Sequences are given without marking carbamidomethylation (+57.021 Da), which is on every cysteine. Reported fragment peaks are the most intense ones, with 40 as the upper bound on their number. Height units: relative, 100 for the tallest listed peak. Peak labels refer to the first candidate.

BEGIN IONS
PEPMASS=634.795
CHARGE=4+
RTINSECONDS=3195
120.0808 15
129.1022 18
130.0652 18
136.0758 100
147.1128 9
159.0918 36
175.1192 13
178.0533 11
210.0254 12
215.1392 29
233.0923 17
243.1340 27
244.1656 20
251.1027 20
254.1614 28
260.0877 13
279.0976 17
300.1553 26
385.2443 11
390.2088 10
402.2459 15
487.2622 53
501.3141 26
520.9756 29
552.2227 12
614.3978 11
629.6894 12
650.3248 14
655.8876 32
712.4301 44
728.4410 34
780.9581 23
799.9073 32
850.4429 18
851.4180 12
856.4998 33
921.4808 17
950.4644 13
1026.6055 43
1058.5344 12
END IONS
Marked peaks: imm. Y 136.0758, y5+ 487.2622, imm. W 159.0918, y14++ 799.9073, a2+ 251.1027, y8+ 850.4429, b2+ 279.0976, y9+ 921.4808, y6+ 650.3248, y16++ 950.4644, int. SDG 260.0877, y1+ 175.1192, y10+ 1058.5344, y4+ 390.2088
Ranking:
* YDSDGVWDPEKWHASLYPASGR (90%)
Formula: C115H158N30O36; Monoisotopic mass: 2535.1455 Da; Share of listed intensity explained: 39%; Bond coverage: 10 of 21; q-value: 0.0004; Observed mass: 2535.151 Da; Order not shown by the fragments: Y1-D2, S3-V6, W7-D8, P9-W12, S15-L16, A19-G21
Probably co-isolated: IEGLQNLVNLR, 2+, precursor 634.87. Ions: b2+ 243.1340, b3+ 300.1553, y3+ 402.2459, y4+ 501.3141, y5+ 614.3978, y6+ 728.4410, y7+ 856.4998, y9+ 1026.6055

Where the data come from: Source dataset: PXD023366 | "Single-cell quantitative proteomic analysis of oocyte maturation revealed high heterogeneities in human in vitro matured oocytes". Sampled organism(s): Homo sapiens. Conditions of this sample: material: oocyte (single cell); time: germinal vesicle stage; treatment: none (immature). Digestion enzyme: trypsin. The measurements used Q Exactive HF as the mass spectrometer and HCD for fragmentation.